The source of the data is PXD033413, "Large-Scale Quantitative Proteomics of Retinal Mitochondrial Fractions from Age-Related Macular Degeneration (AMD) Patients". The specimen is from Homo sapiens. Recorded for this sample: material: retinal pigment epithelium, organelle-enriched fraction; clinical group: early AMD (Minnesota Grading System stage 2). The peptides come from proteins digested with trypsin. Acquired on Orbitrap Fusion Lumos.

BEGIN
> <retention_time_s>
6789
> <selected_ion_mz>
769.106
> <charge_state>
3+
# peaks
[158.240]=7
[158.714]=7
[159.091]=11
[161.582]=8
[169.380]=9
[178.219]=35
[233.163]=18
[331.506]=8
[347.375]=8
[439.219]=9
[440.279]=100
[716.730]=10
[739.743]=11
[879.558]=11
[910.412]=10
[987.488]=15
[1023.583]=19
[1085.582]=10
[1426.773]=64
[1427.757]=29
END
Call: LLTLVVTDLVDEDLVLNHRK
Assignment confidence: uncertain, 60%
Could also be: something unlisted (uncertain, 40%)
Precursor neutral mass: 2304.296 Da
Identified fragments: y3 = 440.279, y7 = 879.558, b13 = 1426.773